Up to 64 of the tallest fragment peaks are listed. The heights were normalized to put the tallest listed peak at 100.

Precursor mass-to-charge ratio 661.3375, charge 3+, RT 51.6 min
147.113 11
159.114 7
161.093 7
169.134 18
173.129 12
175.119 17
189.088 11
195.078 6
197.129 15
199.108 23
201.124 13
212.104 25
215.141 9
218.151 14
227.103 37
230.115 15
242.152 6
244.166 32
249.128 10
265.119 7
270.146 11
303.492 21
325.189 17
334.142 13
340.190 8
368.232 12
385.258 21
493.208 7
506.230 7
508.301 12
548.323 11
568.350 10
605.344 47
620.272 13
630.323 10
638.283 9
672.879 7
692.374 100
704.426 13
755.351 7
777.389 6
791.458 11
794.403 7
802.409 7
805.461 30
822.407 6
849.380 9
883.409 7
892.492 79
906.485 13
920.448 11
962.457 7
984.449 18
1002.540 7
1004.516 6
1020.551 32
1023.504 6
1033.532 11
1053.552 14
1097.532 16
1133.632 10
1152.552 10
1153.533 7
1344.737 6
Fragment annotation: [(692.374, "y6"), (892.492, "y8"), (605.344, "y5"), (1020.551, "y9"), (805.461, "y7"), (212.104, "internal NP"), (385.258, "y3"), (325.189, "internal PNL"), (175.119, "y1"), (620.272, "b6-H2O"), (334.142, "b3-H2O"), (201.124, "internal SL"), (368.232, "y3-NH3"), (173.129, "internal SL-CO"), (548.323, "y4"), (189.088, "b2"), (1133.632, "y10"), (849.380, "b8"), (638.283, "b6"), (161.093, "a2"), (1002.540, "y9-H2O"), (506.230, "b5-H2O"), (962.457, "b9"), (265.119, "internal YT"), (672.879, "y12++"), (242.152, "internal LQ"), (1344.737, "y12")]
Proposed peptides:
#1 TSYTANPNLQSLSGYPLR (confidence 99%)
Molecular formula: C87H136N24O29
Calculated monoisotopic mass: 1980.9905 Da
Precursor error: +0.1 ppm
Matched intensity: 54%
Backbone bonds with an ion: 11 of 17
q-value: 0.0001
Source protein: Coatomer subunit alpha (alphaCOP, O77285)
Position in protein: 978-995
Residues whose order the peaks leave open: T1-S2, Y3-N6, P7-N8, P16-L17

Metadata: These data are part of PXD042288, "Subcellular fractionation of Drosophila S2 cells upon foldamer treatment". Organism: Drosophila melanogaster. Conditions of this sample: material: cultured cells; medium: Schneider's Drosophila medium; time: 48 h. Digested with trypsin. Spectra from Q Exactive HF, fragmentation method HCD.